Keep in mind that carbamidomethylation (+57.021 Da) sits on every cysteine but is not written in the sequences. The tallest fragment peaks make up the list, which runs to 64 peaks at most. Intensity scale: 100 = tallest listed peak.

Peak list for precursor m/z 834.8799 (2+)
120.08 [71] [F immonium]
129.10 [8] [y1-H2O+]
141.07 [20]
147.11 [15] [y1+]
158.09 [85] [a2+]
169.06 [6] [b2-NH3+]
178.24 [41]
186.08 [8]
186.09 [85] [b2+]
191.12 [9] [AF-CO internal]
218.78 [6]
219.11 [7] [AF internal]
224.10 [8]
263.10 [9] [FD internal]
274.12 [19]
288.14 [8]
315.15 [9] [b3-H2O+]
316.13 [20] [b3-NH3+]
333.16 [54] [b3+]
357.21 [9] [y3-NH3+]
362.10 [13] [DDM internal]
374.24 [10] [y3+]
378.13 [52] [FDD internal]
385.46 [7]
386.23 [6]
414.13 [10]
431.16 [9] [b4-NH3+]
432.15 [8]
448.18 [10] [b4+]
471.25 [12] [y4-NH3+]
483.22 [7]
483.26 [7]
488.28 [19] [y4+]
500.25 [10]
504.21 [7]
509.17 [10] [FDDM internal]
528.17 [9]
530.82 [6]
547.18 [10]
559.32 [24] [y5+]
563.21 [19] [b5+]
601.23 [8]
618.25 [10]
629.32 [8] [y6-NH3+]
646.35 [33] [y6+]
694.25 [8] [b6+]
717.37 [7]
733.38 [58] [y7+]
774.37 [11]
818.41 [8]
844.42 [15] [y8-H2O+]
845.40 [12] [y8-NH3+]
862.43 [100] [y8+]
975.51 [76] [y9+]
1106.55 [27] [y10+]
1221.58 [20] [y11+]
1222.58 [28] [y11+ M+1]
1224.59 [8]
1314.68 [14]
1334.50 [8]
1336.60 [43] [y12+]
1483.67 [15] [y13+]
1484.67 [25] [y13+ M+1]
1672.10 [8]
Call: NAFDDMIESSANNIK
Assignment confidence: 99%
Modified residues: none
Monoisotopic mass: 1667.7461 Da
Precursor mass error: -0.5 ppm
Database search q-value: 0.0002
Residues whose order the peaks leave open: N1-A2, N13-I14

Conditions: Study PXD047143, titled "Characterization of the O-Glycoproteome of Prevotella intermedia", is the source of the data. The sample is from Prevotella intermedia ATCC 25611 = DSM 20706. Sample details: strain: ATCC 25611. Enzyme: trypsin. Instrument used: Orbitrap Fusion Lumos. Fragmentation used: HCD.